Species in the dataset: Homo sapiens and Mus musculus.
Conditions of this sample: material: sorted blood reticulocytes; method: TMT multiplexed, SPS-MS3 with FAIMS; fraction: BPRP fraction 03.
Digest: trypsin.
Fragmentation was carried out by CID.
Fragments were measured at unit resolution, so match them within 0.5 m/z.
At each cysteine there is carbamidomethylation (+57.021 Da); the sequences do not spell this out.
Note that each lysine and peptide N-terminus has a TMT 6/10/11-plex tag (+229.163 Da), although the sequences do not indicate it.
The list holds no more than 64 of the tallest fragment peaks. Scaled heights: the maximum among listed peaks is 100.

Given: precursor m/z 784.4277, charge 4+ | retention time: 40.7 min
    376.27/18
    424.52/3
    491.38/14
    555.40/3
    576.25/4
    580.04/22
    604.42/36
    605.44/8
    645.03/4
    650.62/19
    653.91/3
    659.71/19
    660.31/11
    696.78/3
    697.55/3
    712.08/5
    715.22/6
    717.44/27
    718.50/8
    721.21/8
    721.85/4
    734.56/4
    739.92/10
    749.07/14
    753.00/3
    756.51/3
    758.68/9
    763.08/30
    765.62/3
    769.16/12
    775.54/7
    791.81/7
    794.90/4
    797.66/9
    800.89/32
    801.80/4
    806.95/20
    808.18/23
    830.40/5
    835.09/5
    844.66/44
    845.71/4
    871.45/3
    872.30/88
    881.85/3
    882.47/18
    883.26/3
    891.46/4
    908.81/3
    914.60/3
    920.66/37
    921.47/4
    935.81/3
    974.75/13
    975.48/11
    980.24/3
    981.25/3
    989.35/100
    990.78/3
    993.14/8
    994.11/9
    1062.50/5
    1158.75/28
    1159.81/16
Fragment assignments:
- y1, 376.27
- y2, 491.38
- y3, 604.42
- y4, 717.44
- y7, 974.75
- y9, 1158.75
- y9++, 580.04
- y15++, 908.81
- y19+++, 749.07
- b7, 891.46
- b11++, 660.31
- b13++, 758.68
- b14++, 808.18
- b15++, 872.30
- b16++, 920.66
- b17++, 989.35
- b21+++, 769.16
- b22+++, 806.95
- b23+++, 844.66
- b24+++, 882.47
- y3 isotope, 605.44
- y4 isotope, 718.50
- y9 isotope, 1159.81
Best candidate: TSASGEEANSRPVVQPHPSGSLIIDK
Estimated confidence: almost certain
Runners-up: none found
Modifications: only the fixed ones; Molecular formula: C129[13C]8H226N36[15N]2O45; Monoisotopic mass: 3133.6773 Da; Precursor mass error: +1.4 ppm; Matched intensity: 68%; Protein match: PDZ and LIM domain protein 1 (Pdlim1, O70400); Location: 165-190; Residues whose order the peaks leave open: T1-E7, A8-R11, P12-V13, P18-S19, G20-S21